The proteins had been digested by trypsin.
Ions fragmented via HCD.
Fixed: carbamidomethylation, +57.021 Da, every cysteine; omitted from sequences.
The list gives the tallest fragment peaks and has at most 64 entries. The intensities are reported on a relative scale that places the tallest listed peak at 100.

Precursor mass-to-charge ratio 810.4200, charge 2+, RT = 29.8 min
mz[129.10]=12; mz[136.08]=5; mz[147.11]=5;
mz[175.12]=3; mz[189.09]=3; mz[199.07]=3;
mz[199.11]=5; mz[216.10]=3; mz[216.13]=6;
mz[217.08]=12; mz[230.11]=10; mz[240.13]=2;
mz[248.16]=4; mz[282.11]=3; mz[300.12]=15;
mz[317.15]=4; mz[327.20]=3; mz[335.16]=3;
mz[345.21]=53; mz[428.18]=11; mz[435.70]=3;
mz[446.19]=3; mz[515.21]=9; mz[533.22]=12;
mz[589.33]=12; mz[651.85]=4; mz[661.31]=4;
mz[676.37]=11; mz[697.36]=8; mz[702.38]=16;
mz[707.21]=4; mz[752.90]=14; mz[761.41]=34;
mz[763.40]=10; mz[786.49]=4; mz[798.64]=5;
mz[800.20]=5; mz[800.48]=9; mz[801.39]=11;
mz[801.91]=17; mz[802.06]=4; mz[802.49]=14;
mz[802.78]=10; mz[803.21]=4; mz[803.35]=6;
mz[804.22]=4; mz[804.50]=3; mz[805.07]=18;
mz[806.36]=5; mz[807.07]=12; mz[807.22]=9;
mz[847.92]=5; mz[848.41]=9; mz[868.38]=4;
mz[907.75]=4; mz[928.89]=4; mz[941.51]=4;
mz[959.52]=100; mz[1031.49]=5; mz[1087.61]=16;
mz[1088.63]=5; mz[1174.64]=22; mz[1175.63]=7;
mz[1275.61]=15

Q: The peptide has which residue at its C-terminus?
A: Lysine, written K.

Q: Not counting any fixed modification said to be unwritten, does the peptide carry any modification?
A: No.

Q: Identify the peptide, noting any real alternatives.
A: DTTQSKPVSSPFPTK
Probability: 0.99

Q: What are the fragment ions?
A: 129.10 = y1-18, 147.11 = y1, 189.09 = a2, 199.07 = b2-18, 199.11 = PT internal, 216.10 = QS internal, 216.13 = SK internal, 217.08 = b2, 230.11 = TQ internal, 248.16 = y2, 300.12 = b3-18, 317.15 = TQS internal, 327.20 = y3-18, 345.21 = y3, 428.18 = b4-18, 446.19 = b4, 515.21 = b5-18, 533.22 = b5, 589.33 = y5, 651.85 = y12^2, 661.31 = b6, 676.37 = y6, 702.38 = y13^2, 752.90 = y14^2, 763.40 = y7, 941.51 = y9-18, 959.52 = y9, 1031.49 = b10, 1087.61 = y10, 1174.64 = y11, 1275.61 = b12

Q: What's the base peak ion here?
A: The identity of the m/z 959.52 peak is y9: the last 9 residues (PVSSPFPTK), charge 1+.